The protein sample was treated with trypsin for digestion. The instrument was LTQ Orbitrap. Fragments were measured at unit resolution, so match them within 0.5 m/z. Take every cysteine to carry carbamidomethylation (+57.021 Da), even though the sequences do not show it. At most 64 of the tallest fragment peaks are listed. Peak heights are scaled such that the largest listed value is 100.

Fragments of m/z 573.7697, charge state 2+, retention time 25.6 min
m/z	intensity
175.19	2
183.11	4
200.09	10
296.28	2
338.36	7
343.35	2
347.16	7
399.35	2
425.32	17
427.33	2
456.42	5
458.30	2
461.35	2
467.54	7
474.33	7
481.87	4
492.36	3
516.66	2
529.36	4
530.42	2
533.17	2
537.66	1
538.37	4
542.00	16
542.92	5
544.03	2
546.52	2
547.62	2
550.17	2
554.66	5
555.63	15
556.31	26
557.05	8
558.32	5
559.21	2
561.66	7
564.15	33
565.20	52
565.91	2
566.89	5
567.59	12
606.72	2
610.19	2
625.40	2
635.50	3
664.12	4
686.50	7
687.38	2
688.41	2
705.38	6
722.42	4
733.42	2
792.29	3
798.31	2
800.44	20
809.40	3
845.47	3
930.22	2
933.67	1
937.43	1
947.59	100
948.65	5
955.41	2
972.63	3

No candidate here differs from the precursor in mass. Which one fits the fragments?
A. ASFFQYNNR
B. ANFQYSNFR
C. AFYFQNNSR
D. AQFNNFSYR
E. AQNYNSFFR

D
Ion matches (b and y): 4 for A, 6 for B, 4 for C, 15 for D and 7 for E.

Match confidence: high
What each peak is:
947.59  y7
565.20  p-H2O++
800.44  y6
425.32  y3
200.09  b2
686.50  y5
338.36  y2
474.33  y7++
347.16  b3
705.38  b6-NH3
558.32  b5-NH3
948.65  y7 isotope
183.11  b2-NH3
722.42  b6
538.37  y8++
792.29  b7-NH3
809.40  b7
972.63  b8
687.38  y5 isotope
175.19  y1
559.21  b5-NH3 isotope